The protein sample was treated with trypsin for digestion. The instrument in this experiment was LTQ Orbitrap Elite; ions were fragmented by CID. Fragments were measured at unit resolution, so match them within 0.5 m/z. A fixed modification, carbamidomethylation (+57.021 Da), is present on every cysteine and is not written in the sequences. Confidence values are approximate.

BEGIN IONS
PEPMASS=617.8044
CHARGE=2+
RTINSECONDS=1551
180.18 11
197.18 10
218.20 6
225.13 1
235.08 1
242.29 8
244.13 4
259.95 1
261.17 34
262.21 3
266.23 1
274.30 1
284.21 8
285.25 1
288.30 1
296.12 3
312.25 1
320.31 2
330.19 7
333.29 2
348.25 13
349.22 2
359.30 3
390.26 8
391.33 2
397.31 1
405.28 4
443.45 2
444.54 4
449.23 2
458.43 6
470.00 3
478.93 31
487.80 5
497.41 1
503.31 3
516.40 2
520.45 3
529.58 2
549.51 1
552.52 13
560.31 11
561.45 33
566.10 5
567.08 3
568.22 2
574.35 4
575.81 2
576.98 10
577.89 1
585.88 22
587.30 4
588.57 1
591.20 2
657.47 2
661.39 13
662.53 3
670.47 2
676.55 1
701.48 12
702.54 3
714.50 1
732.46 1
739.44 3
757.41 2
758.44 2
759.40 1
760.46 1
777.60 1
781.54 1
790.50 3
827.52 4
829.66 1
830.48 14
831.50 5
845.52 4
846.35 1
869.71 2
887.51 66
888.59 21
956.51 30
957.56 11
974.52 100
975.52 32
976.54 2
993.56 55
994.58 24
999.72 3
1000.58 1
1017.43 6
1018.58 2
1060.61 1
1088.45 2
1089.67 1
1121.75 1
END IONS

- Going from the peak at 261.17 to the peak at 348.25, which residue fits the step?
  The interval measures 87.08 and matches serine (S), residue mass 87.03.

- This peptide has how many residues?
  It contains 12 residues.

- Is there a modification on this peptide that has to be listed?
  Yes, list oxidation on M2.

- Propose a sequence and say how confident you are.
    LM[+15.9949]SPETGLGDAK [near certain]

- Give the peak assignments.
  y10: 974.52
y9: 887.51
b2: 261.17
y11^2: 561.45
y10+i: 975.52
y10-H2O^2: 478.93
y10-H2O: 956.51
y9+i: 888.59
b3: 348.25
y11-H2O^2: 552.52
y7: 661.39
y6: 560.31
y10-H2O+i: 957.56
y4: 390.26
b3-H2O: 330.19
y2: 218.20
b10: 1017.43
y10^2: 487.80
b8-H2O: 827.52
b8: 845.52
b5: 574.35
y7+i: 662.53
y5: 503.31
y8: 790.50
y4+i: 391.33
b10+i: 1018.58
b6-H2O: 657.47
b8+i: 846.35

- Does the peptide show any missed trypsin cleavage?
  The peptide contains none.

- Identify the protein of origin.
  Lipoprotein (MXAN_1689, Q1DBN2, Myxococcus xanthus), residues 397 to 408.

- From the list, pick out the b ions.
  b2, b3, b5, b8 and b10.